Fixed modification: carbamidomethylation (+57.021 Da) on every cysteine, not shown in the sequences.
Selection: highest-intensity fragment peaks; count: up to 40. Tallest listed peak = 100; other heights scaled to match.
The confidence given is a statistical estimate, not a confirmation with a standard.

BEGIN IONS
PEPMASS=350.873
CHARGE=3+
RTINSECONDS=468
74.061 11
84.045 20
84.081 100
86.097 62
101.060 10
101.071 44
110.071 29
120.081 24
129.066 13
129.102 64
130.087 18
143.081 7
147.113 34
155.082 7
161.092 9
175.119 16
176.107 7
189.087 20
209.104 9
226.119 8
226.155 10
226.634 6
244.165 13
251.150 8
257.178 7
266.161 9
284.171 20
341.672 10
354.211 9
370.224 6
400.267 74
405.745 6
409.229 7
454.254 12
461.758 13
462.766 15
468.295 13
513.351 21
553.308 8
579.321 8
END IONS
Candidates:
#1 KPGATQALHK (99%)
Modifications: none
Explained intensity: 60%
Bond coverage: 6 of 9
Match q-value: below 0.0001
Observed mass: 1049.597 Da
Order not shown by the fragments: G3-A4, T5-Q6, A7-L8
Peak labels: y1++ = 74.061, imm Q-NH3 = 84.045, imm K-NH3 = 84.081, imm L/I = 86.097, imm Q = 101.071, imm H = 110.071, y1-H2O+ = 129.102, y1-NH3+ = 130.087, y1+ = 147.113, PGA internal = 226.119, b2+ = 226.155, y2-H2O+ = 266.161, y2+ = 284.171, b4+ = 354.211, y9++ = 461.758, y4+ = 468.295, y5-NH3+ = 579.321

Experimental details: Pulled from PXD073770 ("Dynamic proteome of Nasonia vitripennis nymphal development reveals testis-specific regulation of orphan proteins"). Species sampled: Nasonia vitripennis. Proteolytic enzyme: trypsin. The data come from Q Exactive HF.